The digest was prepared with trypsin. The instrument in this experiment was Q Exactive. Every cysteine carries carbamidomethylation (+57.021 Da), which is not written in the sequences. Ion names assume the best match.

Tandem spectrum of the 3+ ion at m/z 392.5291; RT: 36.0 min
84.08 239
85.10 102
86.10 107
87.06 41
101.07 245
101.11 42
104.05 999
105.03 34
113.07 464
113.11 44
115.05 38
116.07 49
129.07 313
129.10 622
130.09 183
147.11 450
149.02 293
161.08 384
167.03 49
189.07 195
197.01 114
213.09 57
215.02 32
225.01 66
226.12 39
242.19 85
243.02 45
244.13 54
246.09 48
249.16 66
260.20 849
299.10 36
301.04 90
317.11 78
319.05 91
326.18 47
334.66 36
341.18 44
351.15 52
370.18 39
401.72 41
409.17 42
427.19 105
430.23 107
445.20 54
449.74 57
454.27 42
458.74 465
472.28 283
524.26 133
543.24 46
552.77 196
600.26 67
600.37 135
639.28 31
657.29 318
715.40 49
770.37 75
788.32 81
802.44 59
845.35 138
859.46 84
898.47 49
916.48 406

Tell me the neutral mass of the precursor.
The expression (m/z − 1.00728) × 3 evaluates to 1174.565 Da.

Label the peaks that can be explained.
104.05: imm. M, 260.20: y2, 129.10: y1-H2O, 458.74: y9²⁺, 147.11: y1, 916.48: y9, 161.08: GM-CO internal, 129.07: b2, 472.28: y4, 101.07: a2, 84.08: imm. K-NH3, 552.77: y11²⁺, 189.07: GM internal, 130.09: y1-NH3, 600.37: y5, 524.26: y10²⁺, 430.23: y8²⁺, 86.10: imm. L/I, 242.19: y2-H2O, 859.46: y8, 317.11: GGSD internal, 802.44: y7, 449.74: y9-H2O²⁺, 213.09: PD internal, 244.13: DK internal, 898.47: y9-H2O, 715.40: y6, 246.09: GMG internal, 326.18: PDL internal, 341.18: DKP internal, 101.11: imm. K, 454.27: y4-H2O, 87.06: GG-CO internal, 401.72: y7²⁺, 115.05: GG internal

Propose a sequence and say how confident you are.
AGMGGSDKPDLK
How sure: firm, 99%

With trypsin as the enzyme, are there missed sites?
Count: 0.